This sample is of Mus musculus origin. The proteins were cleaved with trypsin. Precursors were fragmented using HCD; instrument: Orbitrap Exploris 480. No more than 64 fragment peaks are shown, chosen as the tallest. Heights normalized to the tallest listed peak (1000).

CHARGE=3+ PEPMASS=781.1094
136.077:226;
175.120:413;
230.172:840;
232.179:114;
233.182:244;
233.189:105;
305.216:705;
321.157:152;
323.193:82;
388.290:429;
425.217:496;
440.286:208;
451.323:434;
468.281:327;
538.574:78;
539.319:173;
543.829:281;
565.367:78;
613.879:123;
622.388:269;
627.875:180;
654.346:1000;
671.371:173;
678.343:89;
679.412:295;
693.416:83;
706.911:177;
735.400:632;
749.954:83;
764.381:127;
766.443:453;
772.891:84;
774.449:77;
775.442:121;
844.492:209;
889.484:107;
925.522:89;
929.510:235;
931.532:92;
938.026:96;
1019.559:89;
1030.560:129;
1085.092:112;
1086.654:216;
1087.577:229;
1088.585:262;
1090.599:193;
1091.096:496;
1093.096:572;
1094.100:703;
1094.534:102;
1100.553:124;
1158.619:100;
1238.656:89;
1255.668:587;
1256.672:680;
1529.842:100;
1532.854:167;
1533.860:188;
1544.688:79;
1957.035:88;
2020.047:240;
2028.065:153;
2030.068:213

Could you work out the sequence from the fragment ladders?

Neutral precursor mass: 2340.306 Da, from m/z 781.1094 at charge 3+.

y ladder, read from the C-terminal end, beginning with water plus a proton (19.018):
y1 451.323: +432.305 = K(+304.21)
y2 565.367: +114.044 = N
y3 622.388: +57.021 = G
y4 679.412: +57.024 = G
y5 766.443: +87.031 = S
y6 929.510: +163.067 = Y
y7 1030.560: +101.050 = T
y8 1087.577: +57.017 = G
y9 1158.619: +71.042 = A
y10 1255.668: +97.049 = P
Spacing between the final y ion and MH+: 1085.65 = an unread stretch

b series (read from the N-terminus; start 1.007, a proton):
b1 468.281: +467.274 = Y with the terminal +304.21
b2 539.319: +71.038 = A
b3 654.346: +115.027 = D
b4 1086.654: +432.308 = K(+304.21)

Peptide: (+304.21)-YADK(+304.21)PAGTYSGGNK(+304.21) | calculated mass: 2340.290 Da.

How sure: confident, 99%
Annotation: 451.323 = y(1), 565.367 = y(2), 622.388 = y(3), 679.412 = y(4), 766.443 = y(5), 929.510 = y(6), 1030.560 = y(7), 1087.577 = y(8), 1158.619 = y(9), 1255.668 = y(10), 844.492 = y(11)^2+, 468.281 = b(1), 539.319 = b(2), 654.346 = b(3), 1086.654 = b(4), 543.829 = b(4)^2+, 627.875 = b(6)^2+, 706.911 = b(8)^2+, 440.286 = a(1), 775.442 = prec-NH3^3+, 136.077 = imm. Y, 305.216 = cleaved tag, 1088.585 = y(8) isotope, 1256.672 = y(10) isotope